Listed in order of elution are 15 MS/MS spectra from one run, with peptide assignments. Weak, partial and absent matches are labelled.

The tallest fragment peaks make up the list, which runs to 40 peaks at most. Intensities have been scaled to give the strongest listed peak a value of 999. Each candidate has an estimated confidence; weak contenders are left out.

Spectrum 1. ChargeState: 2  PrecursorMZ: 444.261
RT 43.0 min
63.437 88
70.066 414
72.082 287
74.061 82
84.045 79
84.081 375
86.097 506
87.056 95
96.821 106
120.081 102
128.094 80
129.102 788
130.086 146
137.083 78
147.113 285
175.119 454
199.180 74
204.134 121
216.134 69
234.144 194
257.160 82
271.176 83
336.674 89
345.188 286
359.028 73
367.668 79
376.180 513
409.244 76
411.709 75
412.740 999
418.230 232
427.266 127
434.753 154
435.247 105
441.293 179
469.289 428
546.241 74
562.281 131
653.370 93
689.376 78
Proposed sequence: RAGAIPSSK isolated at M+1, probability 65%
Annotated peaks: 147.113 [y1], 234.144 [y2], 418.230 [y4], 469.289 [b5], 653.370 [b7], 129.102 [y1-H2O], 130.086 [y1-NH3], 216.134 [y2-H2O], 441.293 [a5], 434.753 [p-H2O 2+], 435.247 [p-NH3 2+], 70.066 [imm(P)], 84.081 [imm(K-NH3)], 86.097 [imm(L/I)]

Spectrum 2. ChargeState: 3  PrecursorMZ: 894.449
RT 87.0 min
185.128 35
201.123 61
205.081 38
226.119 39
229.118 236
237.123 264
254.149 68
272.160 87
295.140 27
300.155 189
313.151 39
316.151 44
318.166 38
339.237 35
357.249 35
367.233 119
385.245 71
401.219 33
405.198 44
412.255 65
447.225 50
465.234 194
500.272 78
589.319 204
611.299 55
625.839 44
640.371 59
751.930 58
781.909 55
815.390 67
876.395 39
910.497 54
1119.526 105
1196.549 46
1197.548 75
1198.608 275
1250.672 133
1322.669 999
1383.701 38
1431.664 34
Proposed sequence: M[Oxidation]HPISPGSAPQPSQPTAAP[Oxidation]TAAAAPPAK, probability 25%; MHPISP[Oxidation]GSAPQPSQPTAAP[Oxidation]TAAAAPPAK, probability 5%
Annotated peaks under the best match: 412.255 [y4], 910.497 [y10], 1250.672 [y14], 625.839 [y14 2+], 781.909 [y17 2+], 1119.526 [b11], 1431.664 [b14], 815.390 [b16 2+], 201.123 [y2-NH3], 876.395 [b9-H2O]

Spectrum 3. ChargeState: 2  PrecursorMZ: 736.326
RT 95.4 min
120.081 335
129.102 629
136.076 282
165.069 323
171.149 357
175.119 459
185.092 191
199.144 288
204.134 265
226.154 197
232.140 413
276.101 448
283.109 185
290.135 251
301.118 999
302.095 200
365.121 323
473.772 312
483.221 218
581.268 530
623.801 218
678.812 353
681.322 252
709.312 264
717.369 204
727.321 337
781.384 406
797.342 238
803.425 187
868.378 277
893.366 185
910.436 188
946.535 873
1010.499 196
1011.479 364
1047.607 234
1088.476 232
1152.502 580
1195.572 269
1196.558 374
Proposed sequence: M[Oxidation]QGQTQ[Deamidated]SISFDGR, probability 98%
Explained intensity: 29%
Order not fixed by the main ion series: M1-Q2, G3-Q4, S7-I8, S9-D11
Annotated peaks: 175.119 [y1], 232.140 [y2], 581.268 [y5], 781.384 [y7], 910.436 [y8], 1011.479 [y9], 1196.558 [y11], 276.101 [b2], 727.321 [p-H2O 2+], 120.081 [imm(F)]

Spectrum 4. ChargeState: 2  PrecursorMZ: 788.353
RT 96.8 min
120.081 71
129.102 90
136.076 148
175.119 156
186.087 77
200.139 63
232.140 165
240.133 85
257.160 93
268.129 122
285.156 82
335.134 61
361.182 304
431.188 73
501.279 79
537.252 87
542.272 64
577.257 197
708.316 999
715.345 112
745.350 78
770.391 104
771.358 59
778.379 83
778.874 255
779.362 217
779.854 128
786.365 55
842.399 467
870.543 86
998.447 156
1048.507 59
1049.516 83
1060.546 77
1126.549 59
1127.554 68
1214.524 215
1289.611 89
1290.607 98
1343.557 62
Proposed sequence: WWEAGRPDTDEGR isolated at M+1, probability 99%
Explained intensity: 25%
Order not fixed by the main ion series: W1-E3, A4-R6, P7-D8, T9-D10
Annotated peaks: 175.119 [y1], 232.140 [y2], 361.182 [y3], 577.257 [y5], 537.252 [y10 2+], 786.365 [b6], 998.447 [b8], 1214.524 [b10], 1343.557 [b11]

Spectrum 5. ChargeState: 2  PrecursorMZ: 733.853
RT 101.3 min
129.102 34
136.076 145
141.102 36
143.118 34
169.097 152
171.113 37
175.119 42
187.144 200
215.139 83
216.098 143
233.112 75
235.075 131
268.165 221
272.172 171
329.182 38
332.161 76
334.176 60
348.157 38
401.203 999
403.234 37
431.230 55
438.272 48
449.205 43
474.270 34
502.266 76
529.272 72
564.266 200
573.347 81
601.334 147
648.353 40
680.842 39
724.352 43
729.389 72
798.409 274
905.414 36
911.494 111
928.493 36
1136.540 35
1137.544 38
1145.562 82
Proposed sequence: TLSM[Dioxidation]IC[Carbamidomethyl]SIQEPR, probability 40%
Annotated peaks: 175.119 [y1], 272.172 [y2], 529.272 [y4], 729.389 [y6], 215.139 [b2], 187.144 [a2]

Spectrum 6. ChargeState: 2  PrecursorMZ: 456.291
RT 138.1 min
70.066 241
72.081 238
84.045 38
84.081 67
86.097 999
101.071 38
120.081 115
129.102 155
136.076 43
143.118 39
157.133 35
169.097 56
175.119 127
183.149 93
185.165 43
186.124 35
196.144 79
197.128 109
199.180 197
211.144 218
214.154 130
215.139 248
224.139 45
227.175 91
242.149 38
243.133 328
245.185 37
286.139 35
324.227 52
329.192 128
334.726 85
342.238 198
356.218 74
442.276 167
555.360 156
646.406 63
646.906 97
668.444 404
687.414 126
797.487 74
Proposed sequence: IEILLGPR isolated at M+1, probability 99%
Explained intensity: 61%
Order not fixed by the main ion series: G6-P7
Annotated peaks: 175.119 [y1], 329.192 [y3], 442.276 [y4], 555.360 [y5], 668.444 [y6], 334.726 [y6 2+], 797.487 [y7], 243.133 [b2], 356.218 [b3], 215.139 [a2], 199.180 [int IL-CO], 227.175 [int IL], 70.066 [imm(P)], 84.045 [imm(E-H2O)], 86.097 [imm(L/I)]

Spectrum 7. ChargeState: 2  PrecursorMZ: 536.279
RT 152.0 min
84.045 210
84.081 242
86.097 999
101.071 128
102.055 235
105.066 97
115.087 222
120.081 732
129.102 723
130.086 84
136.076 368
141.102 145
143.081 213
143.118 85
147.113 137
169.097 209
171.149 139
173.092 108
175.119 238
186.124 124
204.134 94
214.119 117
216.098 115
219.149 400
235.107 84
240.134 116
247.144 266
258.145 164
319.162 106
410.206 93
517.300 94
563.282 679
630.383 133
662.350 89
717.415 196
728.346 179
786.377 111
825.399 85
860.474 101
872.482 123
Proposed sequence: VFYVPFD[Carbamidomethyl]K, probability 75%
Annotated peaks: 147.113 [y1], 319.162 [y2], 563.282 [y4], 662.350 [y5], 247.144 [b2], 410.206 [b3], 129.102 [y1-H2O], 130.086 [y1-NH3], 219.149 [a2], 84.081 [imm(K-NH3)], 120.081 [imm(F)], 136.076 [imm(Y)]

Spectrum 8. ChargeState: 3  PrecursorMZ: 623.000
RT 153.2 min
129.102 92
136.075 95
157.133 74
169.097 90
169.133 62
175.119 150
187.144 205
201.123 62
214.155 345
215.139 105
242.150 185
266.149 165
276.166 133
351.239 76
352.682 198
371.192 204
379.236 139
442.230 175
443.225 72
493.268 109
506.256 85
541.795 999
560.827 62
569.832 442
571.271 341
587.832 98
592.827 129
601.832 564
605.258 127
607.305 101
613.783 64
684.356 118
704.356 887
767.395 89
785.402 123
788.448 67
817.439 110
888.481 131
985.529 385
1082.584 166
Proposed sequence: [Carbamidomethyl]-AIEAELTPPALPTTETR, probability 70%
Annotated peaks: 175.119 [y1], 276.166 [y2], 506.256 [y4], 607.305 [y5], 704.356 [y6], 352.682 [y6 2+], 817.439 [y7], 888.481 [y8], 985.529 [y9], 493.268 [y9 2+], 1082.584 [y10], 541.795 [y10 2+], 242.150 [b2], 371.192 [b3], 442.230 [b4], 571.271 [b5], 684.356 [b6], 785.402 [b7], 767.395 [b7-H2O], 214.155 [a2], 169.097 [int PA], 187.144 [int LT-CO], 215.139 [int LT], 266.149 [int PPA], 379.236 [int PPAL]

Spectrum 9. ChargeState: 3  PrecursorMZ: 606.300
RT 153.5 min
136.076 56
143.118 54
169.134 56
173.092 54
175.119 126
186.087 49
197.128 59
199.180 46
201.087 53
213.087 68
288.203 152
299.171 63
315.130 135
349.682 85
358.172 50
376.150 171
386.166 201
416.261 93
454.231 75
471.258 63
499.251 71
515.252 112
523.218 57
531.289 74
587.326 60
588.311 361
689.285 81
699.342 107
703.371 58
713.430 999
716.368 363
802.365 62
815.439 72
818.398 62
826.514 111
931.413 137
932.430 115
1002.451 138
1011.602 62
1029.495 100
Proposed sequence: FPSQNDLEAVQGN[Deamidated]IQR, probability 95%
Explained intensity: 36%
Order not fixed by the main ion series: F1-D6, I14-Q15
Annotated peaks: 175.119 [y1], 416.261 [y3], 531.289 [y4], 588.311 [y5], 716.368 [y6], 815.439 [y7], 689.285 [b6], 802.365 [b7], 931.413 [b8], 1002.451 [b9], 699.342 [y6-NH3], 499.251 [y9-H2O 2+], 299.171 [int AVQ]

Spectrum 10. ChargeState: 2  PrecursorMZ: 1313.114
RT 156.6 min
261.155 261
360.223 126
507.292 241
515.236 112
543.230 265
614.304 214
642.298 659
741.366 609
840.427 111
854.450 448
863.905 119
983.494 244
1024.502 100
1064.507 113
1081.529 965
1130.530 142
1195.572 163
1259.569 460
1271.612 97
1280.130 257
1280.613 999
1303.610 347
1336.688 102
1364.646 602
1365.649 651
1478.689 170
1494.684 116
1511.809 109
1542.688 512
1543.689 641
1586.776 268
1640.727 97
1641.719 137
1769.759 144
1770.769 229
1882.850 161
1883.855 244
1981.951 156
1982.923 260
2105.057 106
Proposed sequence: GQYGHVVIEM[Oxidation]EPGEPGSGFEFVNK isolated at M+2, probability 99%
Explained intensity: 74%
Order not fixed by the main ion series: G1-H5, P12-E14, P15-S17, G18-E20, N23-K24
Annotated peaks: 261.155 [y2], 360.223 [y3], 507.292 [y4], 840.427 [y7], 1081.529 [y10], 1364.646 [y13], 1640.727 [y15], 1769.759 [y16], 1882.850 [y17], 543.230 [b5], 642.298 [b6], 741.366 [b7], 854.450 [b8], 983.494 [b9], 1130.530 [b10], 1259.569 [b11], 1542.688 [b14], 1064.507 [y10-NH3], 1195.572 [b11-CH4SO], 1478.689 [b14-CH4SO], 515.236 [a5], 614.304 [a6], 1365.649 [y13 isotope], 1543.689 [b14 isotope], 1641.719 [y15 isotope], 1770.769 [y16 isotope], 1883.855 [y17 isotope]

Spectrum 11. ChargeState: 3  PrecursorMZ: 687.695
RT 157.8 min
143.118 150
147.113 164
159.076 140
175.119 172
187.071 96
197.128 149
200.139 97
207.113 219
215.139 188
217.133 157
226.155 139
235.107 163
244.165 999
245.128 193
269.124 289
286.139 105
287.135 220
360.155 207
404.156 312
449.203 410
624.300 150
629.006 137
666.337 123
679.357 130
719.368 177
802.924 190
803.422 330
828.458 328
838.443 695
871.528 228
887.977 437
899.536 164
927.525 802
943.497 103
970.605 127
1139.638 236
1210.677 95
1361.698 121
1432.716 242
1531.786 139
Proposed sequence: GTQVASRPPSFTLFVNDPK, probability 90%
Explained intensity: 42%
Order not fixed by the main ion series: G1-T2, S6-R7, P8-L13, F14-D17
Annotated peaks: 147.113 [y1], 244.165 [y2], 719.368 [y6], 1361.698 [y12], 802.924 [y14 2+], 838.443 [y15 2+], 887.977 [y16 2+], 159.076 [b2], 287.135 [b3], 226.155 [y2-H2O], 943.497 [y17-NH3 2+], 269.124 [b3-H2O], 803.422 [y14 2+ isotope]

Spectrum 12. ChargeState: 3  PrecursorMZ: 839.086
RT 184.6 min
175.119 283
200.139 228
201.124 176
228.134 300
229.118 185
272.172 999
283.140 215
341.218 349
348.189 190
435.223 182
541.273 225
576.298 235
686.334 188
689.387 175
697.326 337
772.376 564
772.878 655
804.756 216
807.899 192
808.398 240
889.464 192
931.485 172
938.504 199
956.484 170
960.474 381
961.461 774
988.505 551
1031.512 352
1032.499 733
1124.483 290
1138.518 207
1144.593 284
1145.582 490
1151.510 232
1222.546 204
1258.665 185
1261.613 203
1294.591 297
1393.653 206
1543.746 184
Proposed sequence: LDASAVELTAPGQSWGNQLDLNSK isolated at M+1, probability 90%
Explained intensity: 33%
Order not fixed by the main ion series: L1-D2, A3-E7, L8-T9, P11-Q13, S14-W15, N17-Q18, D20-L21, N22-K24
Annotated peaks: 348.189 [y3], 576.298 [y5], 689.387 [y6], 931.485 [y8], 988.505 [y9], 1261.613 [y11], 1543.746 [y14], 772.376 [y14 2+], 807.899 [y15 2+], 229.118 [b2], 686.334 [b7], 201.124 [a2], 283.140 [int PGQ], 772.878 [y14 2+ isotope], 808.398 [y15 2+ isotope]

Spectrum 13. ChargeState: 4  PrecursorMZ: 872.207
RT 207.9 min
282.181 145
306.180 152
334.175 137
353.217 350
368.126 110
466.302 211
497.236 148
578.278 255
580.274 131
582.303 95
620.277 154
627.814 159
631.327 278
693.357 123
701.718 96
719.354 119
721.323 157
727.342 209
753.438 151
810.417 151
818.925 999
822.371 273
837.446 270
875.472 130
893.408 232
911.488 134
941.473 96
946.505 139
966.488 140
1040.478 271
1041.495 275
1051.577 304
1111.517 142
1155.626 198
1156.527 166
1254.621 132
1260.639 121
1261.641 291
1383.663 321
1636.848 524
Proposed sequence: VNAGHGLTYQNVEPIAAIPGMEELNIGHTIVAR isolated at M+1, probability 90%
Explained intensity: 50%
Order not fixed by the main ion series: V1-N11, P14-I15, P19-I26, G27-R33
Annotated peaks: 753.438 [y7], 1636.848 [y15], 818.925 [y15 2+], 875.472 [y16 2+], 946.505 [y18 2+], 1051.577 [y20 2+], 578.278 [b11 2+], 1254.621 [b12], 627.814 [b12 2+], 1383.663 [b13], 810.417 [y15-NH3 2+], 631.327 [b7-H2O], 282.181 [int PIA], 353.217 [int PIAA], 466.302 [int PIAAI]

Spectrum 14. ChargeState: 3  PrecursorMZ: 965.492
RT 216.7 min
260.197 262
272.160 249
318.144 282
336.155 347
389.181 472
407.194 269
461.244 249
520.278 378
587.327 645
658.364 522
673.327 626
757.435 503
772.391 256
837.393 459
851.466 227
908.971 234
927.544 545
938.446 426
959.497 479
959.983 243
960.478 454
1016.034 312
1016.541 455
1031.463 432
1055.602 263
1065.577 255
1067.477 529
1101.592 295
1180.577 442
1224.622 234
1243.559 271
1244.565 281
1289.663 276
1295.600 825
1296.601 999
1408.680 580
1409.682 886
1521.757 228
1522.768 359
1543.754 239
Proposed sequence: GLFSAGQLNGTTGYEEAAAQGLVAGVNAAR isolated at M+1, probability 50%; GLFSAGQLN[Deamidated]GTTGYEEAAAQGLVAGVNAAR, probability 5%
Annotated peaks under the best match: 587.327 [y6], 658.364 [y7], 757.435 [y8], 927.544 [y10], 1055.602 [y11], 959.497 [p-NH3 3+]

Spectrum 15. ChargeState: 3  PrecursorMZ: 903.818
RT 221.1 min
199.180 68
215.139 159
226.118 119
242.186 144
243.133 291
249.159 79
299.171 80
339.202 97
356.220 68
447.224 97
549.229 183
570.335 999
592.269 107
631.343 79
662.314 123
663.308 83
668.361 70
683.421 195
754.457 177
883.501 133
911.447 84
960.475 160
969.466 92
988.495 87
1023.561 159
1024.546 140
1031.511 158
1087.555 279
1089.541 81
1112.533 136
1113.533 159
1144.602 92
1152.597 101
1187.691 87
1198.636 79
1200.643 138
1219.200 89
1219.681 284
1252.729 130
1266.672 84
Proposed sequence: EIIPQLTVEENLQLGM[Oxidation]EALPGGLAR isolated at M+2, probability 90%
Explained intensity: 51%
Order not fixed by the main ion series: E1-I2, P4-E9, E10-N11, L12-Q13, G15-M16, P20-R25
Annotated peaks: 570.335 [y6], 683.421 [y7], 754.457 [y8], 883.501 [y9], 1087.555 [y11], 1200.643 [y12], 243.133 [b2], 356.220 [b3], 1023.561 [b9], 1266.672 [b11], 215.139 [a2], 226.118 [int PQ], 299.171 [int QLG], 339.202 [int IPQ], 668.361 [int PQLTVE]

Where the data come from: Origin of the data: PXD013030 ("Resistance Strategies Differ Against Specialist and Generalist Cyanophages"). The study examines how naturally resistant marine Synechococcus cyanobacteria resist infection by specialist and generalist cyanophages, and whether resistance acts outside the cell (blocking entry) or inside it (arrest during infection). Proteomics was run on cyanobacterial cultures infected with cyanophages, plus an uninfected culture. The sample: organism: Synechococcus; treatment: uninfected. Enzyme: trypsin. Note that the data were acquired on Q Exactive with HCD fragmentation.